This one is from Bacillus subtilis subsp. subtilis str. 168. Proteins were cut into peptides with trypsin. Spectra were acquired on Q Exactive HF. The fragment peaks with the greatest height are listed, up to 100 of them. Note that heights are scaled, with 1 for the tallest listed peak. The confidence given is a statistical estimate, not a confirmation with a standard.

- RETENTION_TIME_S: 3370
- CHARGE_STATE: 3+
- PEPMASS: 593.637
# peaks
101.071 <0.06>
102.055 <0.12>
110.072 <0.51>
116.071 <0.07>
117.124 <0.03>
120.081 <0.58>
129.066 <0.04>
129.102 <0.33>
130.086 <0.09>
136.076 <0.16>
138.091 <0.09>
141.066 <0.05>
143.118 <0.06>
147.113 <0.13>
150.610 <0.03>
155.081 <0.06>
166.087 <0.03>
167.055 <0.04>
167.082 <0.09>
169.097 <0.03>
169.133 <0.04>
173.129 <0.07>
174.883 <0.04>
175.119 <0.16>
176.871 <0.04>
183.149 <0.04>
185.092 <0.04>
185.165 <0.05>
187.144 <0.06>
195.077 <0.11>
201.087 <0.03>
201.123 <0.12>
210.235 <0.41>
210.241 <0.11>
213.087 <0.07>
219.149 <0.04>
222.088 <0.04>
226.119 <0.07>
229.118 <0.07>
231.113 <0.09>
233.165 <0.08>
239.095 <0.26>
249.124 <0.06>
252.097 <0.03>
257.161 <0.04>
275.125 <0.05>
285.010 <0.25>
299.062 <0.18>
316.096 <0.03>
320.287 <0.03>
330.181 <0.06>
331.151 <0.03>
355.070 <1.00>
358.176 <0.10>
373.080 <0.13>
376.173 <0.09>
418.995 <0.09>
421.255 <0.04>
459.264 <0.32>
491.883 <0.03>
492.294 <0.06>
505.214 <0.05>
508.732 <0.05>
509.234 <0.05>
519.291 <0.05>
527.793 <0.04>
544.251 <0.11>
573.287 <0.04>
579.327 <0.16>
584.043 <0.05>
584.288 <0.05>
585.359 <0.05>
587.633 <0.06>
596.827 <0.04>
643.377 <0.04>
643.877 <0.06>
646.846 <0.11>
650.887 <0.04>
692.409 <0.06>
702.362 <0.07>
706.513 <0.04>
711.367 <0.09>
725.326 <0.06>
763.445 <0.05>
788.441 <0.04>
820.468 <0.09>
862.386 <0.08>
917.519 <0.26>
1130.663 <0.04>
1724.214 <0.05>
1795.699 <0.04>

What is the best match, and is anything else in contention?
  [-17.0265]-QFVETHHPGALSAFVR (prob. 0.99)

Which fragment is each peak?
101.071	immonium Q
102.055	immonium E
110.072	immonium H
120.081	immonium F
175.119	y1+
226.119	int. PGA
231.113	a2+
257.161	y2-NH3+
330.181	a3+
358.176	b3+
376.173	int. THH
421.255	y3+
459.264	y9++
492.294	y4+
505.214	int. ETHH
508.732	b9++
509.234	b9++ iso1
527.793	y10++
544.251	b10++
579.327	y5+
587.633	precursor-H2O+++
646.846	y12++
692.409	y6+
702.362	y13-H2O++
711.367	y13++
725.326	b6+
763.445	y7+
820.468	y8+
862.386	b7+
917.519	y9+